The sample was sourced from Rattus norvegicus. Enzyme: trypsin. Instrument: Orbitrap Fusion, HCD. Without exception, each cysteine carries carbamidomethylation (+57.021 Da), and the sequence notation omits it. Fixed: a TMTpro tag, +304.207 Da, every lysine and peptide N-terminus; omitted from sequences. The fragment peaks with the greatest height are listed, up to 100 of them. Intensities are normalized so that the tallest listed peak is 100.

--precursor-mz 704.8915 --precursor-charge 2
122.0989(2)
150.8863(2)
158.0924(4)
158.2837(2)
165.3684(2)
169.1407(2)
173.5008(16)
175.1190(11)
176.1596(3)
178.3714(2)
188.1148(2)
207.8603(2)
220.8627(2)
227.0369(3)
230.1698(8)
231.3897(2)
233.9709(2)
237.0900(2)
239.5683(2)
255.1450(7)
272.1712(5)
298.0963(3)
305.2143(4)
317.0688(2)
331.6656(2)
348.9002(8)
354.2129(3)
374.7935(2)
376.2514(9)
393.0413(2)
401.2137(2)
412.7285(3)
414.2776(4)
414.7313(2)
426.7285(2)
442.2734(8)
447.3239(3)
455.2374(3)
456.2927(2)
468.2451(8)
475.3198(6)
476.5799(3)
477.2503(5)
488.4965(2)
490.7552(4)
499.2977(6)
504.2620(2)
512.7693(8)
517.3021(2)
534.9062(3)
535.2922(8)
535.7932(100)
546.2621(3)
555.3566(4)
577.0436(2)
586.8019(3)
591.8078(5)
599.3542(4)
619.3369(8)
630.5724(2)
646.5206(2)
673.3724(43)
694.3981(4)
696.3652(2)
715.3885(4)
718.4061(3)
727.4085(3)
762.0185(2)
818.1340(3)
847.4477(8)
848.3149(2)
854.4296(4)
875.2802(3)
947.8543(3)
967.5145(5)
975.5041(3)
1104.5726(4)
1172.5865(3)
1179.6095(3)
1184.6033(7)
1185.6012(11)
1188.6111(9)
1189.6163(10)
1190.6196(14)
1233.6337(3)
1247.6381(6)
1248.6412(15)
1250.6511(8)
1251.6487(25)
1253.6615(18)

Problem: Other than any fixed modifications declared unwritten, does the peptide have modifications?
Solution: No, there is none to report.

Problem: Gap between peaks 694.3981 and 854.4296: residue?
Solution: Peak-to-peak difference 160.0315; matches cysteine (C) with carbamidomethylation, residue mass 160.0306.

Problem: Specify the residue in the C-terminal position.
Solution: Arginine, symbol R.

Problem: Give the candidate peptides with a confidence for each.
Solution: HLCHTALPR
Confidence: firm

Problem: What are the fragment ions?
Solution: 158.0924 -> y(1)-NH3; 175.1190 -> y(1); 255.1450 -> y(2)-NH3; 272.1712 -> y(2); 305.2143 -> whole tag; 414.2776 -> a(1); 426.7285 -> b(4)++; 442.2734 -> b(1); 456.2927 -> y(4); 468.2451 -> b(5)-H2O++; 477.2503 -> b(5)++; 512.7693 -> b(6)++; 555.3566 -> b(2); 694.3981 -> y(6); 715.3885 -> b(3); 854.4296 -> y(7); 967.5145 -> y(8)

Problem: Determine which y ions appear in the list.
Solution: y1, y2, y4, y6, y7 and y8.